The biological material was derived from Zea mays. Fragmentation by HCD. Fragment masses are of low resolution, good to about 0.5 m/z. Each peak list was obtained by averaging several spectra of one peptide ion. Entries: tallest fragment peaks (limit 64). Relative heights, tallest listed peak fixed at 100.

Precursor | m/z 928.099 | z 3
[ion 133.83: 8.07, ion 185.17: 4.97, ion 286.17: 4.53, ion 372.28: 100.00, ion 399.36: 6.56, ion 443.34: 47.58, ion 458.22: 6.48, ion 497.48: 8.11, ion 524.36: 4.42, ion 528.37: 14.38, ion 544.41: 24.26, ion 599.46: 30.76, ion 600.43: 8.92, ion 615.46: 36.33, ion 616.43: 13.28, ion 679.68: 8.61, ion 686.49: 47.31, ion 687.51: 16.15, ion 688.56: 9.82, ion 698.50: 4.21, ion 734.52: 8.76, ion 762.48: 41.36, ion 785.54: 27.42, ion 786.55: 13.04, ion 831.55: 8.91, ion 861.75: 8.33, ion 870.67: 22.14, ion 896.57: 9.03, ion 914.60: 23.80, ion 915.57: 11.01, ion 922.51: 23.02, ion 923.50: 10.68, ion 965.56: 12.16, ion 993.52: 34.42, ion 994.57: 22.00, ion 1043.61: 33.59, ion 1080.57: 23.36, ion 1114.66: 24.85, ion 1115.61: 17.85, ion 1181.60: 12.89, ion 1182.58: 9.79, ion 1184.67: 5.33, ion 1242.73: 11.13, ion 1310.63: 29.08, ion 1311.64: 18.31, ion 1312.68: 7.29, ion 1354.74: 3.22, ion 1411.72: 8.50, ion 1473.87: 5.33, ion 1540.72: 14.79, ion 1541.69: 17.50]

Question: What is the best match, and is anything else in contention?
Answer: RELEAYC(cam)ASTETEQAEEVAATAPQK
How sure: 99%
Runners-up: nothing close

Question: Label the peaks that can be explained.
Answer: 372.28 (y3 +PQK) | 443.34 (y4 +A) | 544.41 (y5 +T) | 615.46 (y6 +A) | 686.49 (y7 +A) | 785.54 (y8 +V) | 914.60 (y9 +E) | 1043.61 (y10 +E) | 1114.66 (y11 +A) | 1242.73 (y12 +Q) | 286.17 (b2 +RE) | 399.36 (b3 +L) | 528.37 (b4 +E) | 599.46 (b5 +A) | 762.48 (b6 +Y) | 922.51 (b7 +C(cam)) | 993.52 (b8 +A) | 497.48 (b8 2+) | 1080.57 (b9 +S) | 1181.60 (b10 +T) | 1310.63 (b11 +E) | 1411.72 (b12 +T) | 1540.72 (b13 +E) | 870.67 (b15 2+ +QA) | 896.57 (y9-H2O) | 1354.74 (y13-NH3) | 861.75 (b15-H2O 2+) | 734.52 (a6) | 965.56 (a8) | 600.43 (b5 isotope) | 616.43 (y6 isotope) | 687.51 (y7 isotope) | 786.55 (y8 isotope) | 915.57 (y9 isotope) | 923.50 (b7 isotope) | 994.57 (b8 isotope) | 1115.61 (y11 isotope) | 1182.58 (b10 isotope) | 1311.64 (b11 isotope) | 1541.69 (b13 isotope)

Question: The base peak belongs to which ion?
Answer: At m/z 372.28: y3, corresponding to the last 3 residues (PQK), charge 1+.